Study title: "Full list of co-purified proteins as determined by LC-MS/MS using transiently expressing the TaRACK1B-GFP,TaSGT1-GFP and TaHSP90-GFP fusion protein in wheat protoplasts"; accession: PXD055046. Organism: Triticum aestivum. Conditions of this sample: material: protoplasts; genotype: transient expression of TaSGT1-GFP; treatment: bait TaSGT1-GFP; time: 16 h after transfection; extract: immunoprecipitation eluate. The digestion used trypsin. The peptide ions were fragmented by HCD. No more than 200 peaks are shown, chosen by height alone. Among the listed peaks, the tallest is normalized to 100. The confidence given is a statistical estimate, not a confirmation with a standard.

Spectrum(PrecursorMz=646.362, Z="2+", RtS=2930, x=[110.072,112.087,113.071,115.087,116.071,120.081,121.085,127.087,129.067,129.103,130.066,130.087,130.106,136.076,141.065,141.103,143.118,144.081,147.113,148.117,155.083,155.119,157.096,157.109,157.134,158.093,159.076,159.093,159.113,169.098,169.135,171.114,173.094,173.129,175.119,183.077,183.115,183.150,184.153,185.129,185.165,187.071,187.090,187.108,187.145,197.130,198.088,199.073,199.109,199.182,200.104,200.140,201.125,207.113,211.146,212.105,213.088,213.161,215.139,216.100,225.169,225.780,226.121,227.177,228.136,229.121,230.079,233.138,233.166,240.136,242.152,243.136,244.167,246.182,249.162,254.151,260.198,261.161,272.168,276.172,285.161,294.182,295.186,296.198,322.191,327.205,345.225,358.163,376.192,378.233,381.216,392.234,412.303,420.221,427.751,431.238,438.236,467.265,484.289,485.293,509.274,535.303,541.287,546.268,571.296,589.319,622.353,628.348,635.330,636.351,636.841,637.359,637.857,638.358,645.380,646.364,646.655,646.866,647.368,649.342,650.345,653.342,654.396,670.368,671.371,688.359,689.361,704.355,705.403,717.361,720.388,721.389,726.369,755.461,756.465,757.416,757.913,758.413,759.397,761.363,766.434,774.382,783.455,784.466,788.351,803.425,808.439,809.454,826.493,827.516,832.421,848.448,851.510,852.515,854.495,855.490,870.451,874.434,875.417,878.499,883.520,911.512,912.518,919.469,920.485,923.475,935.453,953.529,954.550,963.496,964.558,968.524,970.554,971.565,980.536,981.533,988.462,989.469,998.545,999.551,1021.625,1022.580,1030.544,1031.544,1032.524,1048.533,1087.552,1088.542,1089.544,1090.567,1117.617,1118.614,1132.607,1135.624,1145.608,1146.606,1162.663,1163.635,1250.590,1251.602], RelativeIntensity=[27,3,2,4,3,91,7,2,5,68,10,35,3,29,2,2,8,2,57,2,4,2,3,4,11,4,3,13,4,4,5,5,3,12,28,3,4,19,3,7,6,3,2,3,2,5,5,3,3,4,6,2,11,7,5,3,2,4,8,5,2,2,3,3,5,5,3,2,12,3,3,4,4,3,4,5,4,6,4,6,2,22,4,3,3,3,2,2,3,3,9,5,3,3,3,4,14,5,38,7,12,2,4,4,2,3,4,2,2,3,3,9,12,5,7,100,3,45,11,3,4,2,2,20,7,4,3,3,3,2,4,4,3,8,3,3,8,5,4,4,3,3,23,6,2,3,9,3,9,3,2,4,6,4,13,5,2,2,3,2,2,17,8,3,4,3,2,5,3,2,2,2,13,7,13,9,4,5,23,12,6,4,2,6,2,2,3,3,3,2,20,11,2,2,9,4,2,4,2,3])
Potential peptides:
1. RIVDWLAGSFK: 99%
PTMs: none | Formula: C61H94N16O15 | Intensity explained: 59% | Precursor neutral mass: 1290.709 Da | Stretches of unproven order: I2-V3
Annotated peaks:
m/z 646.364: prec^2
m/z 120.081: imm F
m/z 129.103: y1-H2O
m/z 147.113: y1
m/z 646.866: prec^2 iso1
m/z 484.289: b4
m/z 130.087: y1-NH3
m/z 998.545: b9
m/z 783.455: b6
m/z 294.182: y2
m/z 1117.617: y10-H2O
m/z 670.368: b5
m/z 911.512: b8
m/z 438.236: y4
m/z 159.093: imm W
m/z 854.495: b7
m/z 980.536: b9-H2O
m/z 970.554: a9
m/z 637.857: prec-NH3^2
m/z 999.551: b9 iso1
m/z 509.274: y5
m/z 1118.614: y10-H2O iso1
m/z 647.368: prec^2 iso2
m/z 981.533: b9-H2O iso1
m/z 808.439: y7
m/z 1145.608: b10
m/z 637.359: prec-H2O^2
m/z 826.493: a7
m/z 381.216: y3
m/z 912.518: b8 iso1
m/z 755.461: a6
m/z 485.293: b4 iso1
m/z 671.371: b5 iso1
m/z 971.565: a9 iso1
m/z 121.085: imm F iso1
m/z 185.165: internal IV-CO
m/z 276.172: y2-H2O
m/z 392.234: b6^2
m/z 129.067: internal AG
m/z 216.100: internal AGS
m/z 638.358: prec-NH3^2 iso1
m/z 198.088: internal AGS-H2O
m/z 467.265: b4-NH3
m/z 1146.606: b10 iso1
m/z 622.353: y6
m/z 295.186: y2 iso1
m/z 213.161: internal IV
m/z 766.434: b6-NH3
m/z 130.106: y1-H2O iso1
m/z 242.152: internal LAG
m/z 756.465: a6 iso1
m/z 112.087: imm R-NH3
m/z 420.221: y4-H2O
m/z 923.475: y8
m/z 427.751: b7^2
m/z 883.520: a8
m/z 148.117: y1 iso1
m/z 1135.624: y10
m/z 653.342: b5-NH3
Likely also present: LASLADLYVNDAFGTAHR [z=3] - y1 175.119, b2 185.129, y5 541.287, y6 688.359, y7 759.397, y9 988.462, y11 1250.590